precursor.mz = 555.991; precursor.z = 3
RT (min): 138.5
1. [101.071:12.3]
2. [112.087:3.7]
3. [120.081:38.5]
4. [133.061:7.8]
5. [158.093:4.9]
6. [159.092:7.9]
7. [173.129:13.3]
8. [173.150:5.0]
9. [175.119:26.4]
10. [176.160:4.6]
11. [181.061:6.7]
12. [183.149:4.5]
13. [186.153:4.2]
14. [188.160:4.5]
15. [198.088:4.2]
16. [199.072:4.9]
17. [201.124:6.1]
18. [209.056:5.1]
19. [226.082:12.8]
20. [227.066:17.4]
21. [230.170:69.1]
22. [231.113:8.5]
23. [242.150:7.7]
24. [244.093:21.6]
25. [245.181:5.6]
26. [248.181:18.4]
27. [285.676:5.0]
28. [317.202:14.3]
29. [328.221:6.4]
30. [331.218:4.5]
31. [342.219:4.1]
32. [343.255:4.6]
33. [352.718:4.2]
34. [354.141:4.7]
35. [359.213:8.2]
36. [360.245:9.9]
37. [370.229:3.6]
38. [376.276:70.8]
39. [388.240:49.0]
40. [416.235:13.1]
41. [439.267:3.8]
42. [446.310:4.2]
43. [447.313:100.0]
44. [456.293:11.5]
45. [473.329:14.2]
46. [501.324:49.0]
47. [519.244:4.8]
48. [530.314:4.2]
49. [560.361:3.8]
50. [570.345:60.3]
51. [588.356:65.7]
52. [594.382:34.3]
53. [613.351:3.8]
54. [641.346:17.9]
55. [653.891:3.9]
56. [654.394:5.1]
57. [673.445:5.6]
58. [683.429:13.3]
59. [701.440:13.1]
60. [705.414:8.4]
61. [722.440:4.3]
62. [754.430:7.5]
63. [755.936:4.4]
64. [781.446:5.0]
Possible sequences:
1. (+229.16)-SAISLQDQFAK(+229.16) (confidence 0.99)
Elemental formula: C69[13C]8H126N16[15N]2O22
Theoretical neutral mass: 1664.9503 Da
Explained intensity: 71%
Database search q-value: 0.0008
Ions assigned: Q immonium = 101.071, F immonium = 120.081, internal IS-CO = 173.129, internal IS = 201.124, tag ion = 230.170, internal LQ = 242.150, internal QD = 244.093, b1+ = 317.202, a2+ = 360.245, b2-H2O+ = 370.229, y1+ = 376.276, b2+ = 388.240, y2+ = 447.313, a3+ = 473.329, b3+ = 501.324, a4+ = 560.361, b4-H2O+ = 570.345, b4+ = 588.356, y3+ = 594.382, a5+ = 673.445, b5-H2O+ = 683.429, b5+ = 701.440, y4-NH3+ = 705.414, y4+ = 722.440

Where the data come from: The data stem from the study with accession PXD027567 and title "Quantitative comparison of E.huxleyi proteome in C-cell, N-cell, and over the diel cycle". The sample was obtained from Emiliania huxleyi. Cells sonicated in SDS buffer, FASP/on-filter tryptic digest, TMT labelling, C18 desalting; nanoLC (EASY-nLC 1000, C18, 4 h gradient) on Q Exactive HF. Digestion protease: trypsin. The measurements used Q Exactive HF as the mass spectrometer and HCD for fragmentation.